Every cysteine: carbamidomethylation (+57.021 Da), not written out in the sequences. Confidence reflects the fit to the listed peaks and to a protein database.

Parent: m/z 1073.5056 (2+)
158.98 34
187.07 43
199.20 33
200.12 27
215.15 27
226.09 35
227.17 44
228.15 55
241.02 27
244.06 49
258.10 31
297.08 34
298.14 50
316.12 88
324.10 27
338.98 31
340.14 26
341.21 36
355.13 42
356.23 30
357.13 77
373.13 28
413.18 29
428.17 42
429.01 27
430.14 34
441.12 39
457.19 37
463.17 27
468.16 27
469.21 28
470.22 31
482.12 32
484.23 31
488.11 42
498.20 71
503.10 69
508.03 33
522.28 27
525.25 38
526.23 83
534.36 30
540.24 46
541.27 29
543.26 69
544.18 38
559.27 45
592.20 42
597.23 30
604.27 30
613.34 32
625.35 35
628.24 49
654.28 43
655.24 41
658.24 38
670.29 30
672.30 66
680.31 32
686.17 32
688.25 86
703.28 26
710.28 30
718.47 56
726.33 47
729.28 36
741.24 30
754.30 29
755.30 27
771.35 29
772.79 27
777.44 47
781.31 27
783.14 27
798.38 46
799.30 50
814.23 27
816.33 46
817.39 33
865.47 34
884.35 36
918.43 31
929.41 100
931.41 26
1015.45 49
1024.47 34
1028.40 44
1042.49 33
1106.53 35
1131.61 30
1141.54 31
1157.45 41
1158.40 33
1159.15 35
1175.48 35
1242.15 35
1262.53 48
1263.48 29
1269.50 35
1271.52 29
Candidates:
1) GEENLEVLSNEDEKLLEGE | almost certain
Formula: C89H144N22O39
Monoisotopic mass: 2144.9961 Da
Mass error: +0.3 ppm
Backbone bonds with an ion: 8 of 18
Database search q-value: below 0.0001
Protein's organism: Trichodesmium erythraeum
Residues whose order the peaks leave open: G1-E2, N10-E19
Labelled peaks: 1175.48 [y10] | 1262.53 [y11] | 187.07 [b2] | 316.12 [b3] | 430.14 [b4] | 543.26 [b5] | 672.30 [b6] | 771.35 [b7] | 884.35 [b8] | 522.28 [y9-H2O++] | 298.14 [b3-H2O] | 413.18 [b4-NH3] | 525.25 [b5-H2O] | 526.23 [b5-NH3] | 654.28 [b6-H2O] | 754.30 [b7-NH3] | 158.98 [a2] | 688.25 [y6 or y12++] | 1263.48 [y11 isotope]

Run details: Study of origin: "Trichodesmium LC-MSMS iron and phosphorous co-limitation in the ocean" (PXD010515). Sample species: Trichodesmium erythraeum IMS101. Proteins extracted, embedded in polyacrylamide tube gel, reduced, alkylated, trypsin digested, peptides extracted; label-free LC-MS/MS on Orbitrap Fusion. Sample conditions: strain: IMS101. The digestion used trypsin. The instrument used was Orbitrap Fusion. Fragment m/z values are accurate only to about 0.5.